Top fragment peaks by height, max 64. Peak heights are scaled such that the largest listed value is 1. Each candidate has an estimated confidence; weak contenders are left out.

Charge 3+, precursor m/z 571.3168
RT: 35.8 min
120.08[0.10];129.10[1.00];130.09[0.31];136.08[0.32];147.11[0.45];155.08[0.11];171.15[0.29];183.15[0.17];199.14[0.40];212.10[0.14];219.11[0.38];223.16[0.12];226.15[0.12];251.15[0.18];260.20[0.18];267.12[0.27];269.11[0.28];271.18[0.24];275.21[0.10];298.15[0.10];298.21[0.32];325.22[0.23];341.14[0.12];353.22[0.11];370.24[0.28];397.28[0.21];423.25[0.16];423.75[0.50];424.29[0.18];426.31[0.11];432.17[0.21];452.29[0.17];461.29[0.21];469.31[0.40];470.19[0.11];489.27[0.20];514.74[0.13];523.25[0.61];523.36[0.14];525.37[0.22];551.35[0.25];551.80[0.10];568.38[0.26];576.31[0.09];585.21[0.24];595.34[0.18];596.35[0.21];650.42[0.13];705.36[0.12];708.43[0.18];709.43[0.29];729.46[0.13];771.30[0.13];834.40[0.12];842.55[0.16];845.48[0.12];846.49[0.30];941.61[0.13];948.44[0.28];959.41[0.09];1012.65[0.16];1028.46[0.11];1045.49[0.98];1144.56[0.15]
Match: (carb)-KVVVVVPNEEDWKK, almost certain, 99%
Modified residues: carbamylation on the N-terminus
Chemical formula: C78H126N20O23
Mass error: -1.1 ppm
Source protein: Heterogeneous nuclear ribonucleoprotein U-like protein 2 (HNRNPUL2, Q1KMD3)
Precursor neutral mass: 1710.929 Da
Assignments: 129.10 y1-H2O, 130.09 y1-NH3, 147.11 y1, 226.15 b4-H2O++, 271.18 b2, 275.21 y2, 298.21 int(VVV), 325.22 b6-H2O++, 341.14 int(PNE), 353.22 b3-NH3, 370.24 b3, 397.28 int(VVVV), 452.29 b4-NH3, 461.29 y3, 469.31 b4, 470.19 int(PNEE), 514.74 y8-NH3++, 523.25 y8++, 551.35 b5-NH3, 568.38 b5, 576.31 y4, 585.21 int(PNEED), 650.42 b6-NH3, 705.36 y5, 771.30 int(PNEEDW), 834.40 y6, 948.44 y7, 1028.46 y8-NH3, 1045.49 y8, 1144.56 y9

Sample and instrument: Sample species: Homo sapiens. Sample conditions: clinical group: histologically normal; time: fetal; material: testis; extract: basic reversed-phase peptide fractionation; method: basic reversed-phase fractionation, LTQ Orbitrap Elite; fraction: 02. The protease here was trypsin. The fragmentation method was HCD.